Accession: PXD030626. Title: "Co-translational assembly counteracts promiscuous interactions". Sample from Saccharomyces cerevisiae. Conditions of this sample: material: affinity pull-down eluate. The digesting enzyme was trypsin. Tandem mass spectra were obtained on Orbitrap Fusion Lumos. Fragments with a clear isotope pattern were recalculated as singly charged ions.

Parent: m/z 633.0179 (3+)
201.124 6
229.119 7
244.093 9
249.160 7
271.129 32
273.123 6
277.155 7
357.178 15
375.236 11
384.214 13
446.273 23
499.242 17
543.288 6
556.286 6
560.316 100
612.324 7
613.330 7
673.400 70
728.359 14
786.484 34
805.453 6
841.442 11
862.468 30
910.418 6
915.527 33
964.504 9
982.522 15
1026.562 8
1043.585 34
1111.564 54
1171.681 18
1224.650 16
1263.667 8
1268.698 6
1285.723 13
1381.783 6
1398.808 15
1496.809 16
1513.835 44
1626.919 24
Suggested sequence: [Formyl]-EILDLNKQELINASIR (0.85) / other (0.15)
Formula: C82H141N23O28; Theoretical neutral mass: 1896.0316 Da; Mass error: +0.1 ppm; Share of listed intensity explained: 84%; Cleavages seen: 12 of 15; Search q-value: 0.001; Protein: Acetyl-CoA carboxylase (ACC1, Q00955); Location: 1244-1259; Taxon: Saccharomyces cerevisiae; Neutral mass: 1896.032 Da; Residues whose order the peaks leave open: E1-I2, S14-R16
Identified fragments:
mz,ion
375.236,y3
446.273,y4
560.316,y5
673.400,y6
786.484,y7
915.527,y8
1043.585,y9
1171.681,y10
1285.723,y11
1398.808,y12
1513.835,y13
1626.919,y14
271.129,b2
384.214,b3
499.242,b4
612.324,b5
982.522,b8
1111.564,b9
556.286,b9++
1224.650,b10
543.288,y5-NH3
1026.562,y9-NH3
1268.698,y11-NH3
1381.783,y12-NH3
1496.809,y13-NH3
805.453,y14-NH3++
964.504,b8-H2O
201.124,int. SI
229.119,int. LD